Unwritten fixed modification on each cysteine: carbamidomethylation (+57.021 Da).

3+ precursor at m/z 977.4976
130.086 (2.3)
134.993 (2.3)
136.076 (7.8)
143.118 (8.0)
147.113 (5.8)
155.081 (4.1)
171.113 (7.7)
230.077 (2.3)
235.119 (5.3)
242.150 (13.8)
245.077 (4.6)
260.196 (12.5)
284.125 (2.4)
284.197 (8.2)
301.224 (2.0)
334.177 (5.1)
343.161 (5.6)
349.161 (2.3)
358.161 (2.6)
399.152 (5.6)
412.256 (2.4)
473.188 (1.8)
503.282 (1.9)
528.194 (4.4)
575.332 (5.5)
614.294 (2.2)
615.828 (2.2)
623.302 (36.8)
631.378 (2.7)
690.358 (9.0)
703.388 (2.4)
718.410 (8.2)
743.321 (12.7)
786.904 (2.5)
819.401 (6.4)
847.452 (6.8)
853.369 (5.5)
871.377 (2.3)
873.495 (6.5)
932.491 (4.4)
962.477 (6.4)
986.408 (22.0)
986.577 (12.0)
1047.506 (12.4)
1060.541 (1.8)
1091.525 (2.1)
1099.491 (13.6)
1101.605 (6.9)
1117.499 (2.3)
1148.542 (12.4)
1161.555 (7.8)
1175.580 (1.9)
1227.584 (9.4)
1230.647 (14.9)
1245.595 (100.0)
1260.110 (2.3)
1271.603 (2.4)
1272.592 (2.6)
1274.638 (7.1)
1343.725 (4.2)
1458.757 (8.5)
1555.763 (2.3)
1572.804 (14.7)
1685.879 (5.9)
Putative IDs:
1. GILQPHNLIDELDNIPGEDESKQDLK (high)
Intensity explained: 76%
Bond coverage: 20 of 25
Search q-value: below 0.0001
Protein's organism: Cajanus cajan
Neutral mass: 2929.471 Da
Peak identities: 147.113 [y1], 260.196 [y2], 503.282 [y4], 631.378 [y5], 718.410 [y6], 847.452 [y7], 962.477 [y8], 1091.525 [y9], 1148.542 [y10], 1245.595 [y11], 623.302 [y11^2+], 1260.110 [y22^2+], 171.113 [b2], 284.197 [b3], 412.256 [b4], 873.495 [b8], 986.577 [b9], 1101.605 [b10], 1230.647 [b11], 615.828 [b11^2+], 1343.725 [b12], 1458.757 [b13], 1572.804 [b14], 786.904 [b14^2+], 1685.879 [b15], 130.086 [y1-NH3], 1227.584 [y11-H2O], 614.294 [y11-H2O^2+], 1555.763 [b14-NH3], 143.118 [a2], 155.081 [int. PG], 230.077 [int. DN], 235.119 [int. PH], 242.150 [int. LQ], 245.077 [int. DE], 284.125 [int. PGE], 343.161 [int. LDN], 349.161 [int. PHN], 358.161 [int. IDE], 399.152 [int. PGED], 473.188 [int. DELD], 528.194 [int. PGEDE], 575.332 [int. PHNLI], 690.358 [int. PHNLID]

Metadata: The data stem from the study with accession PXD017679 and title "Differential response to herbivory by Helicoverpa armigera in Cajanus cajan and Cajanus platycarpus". Sample organism: Cajanus cajan. Sample conditions: material: leaf. Protein digestion was performed with trypsin. Which instrument? Q Exactive HF.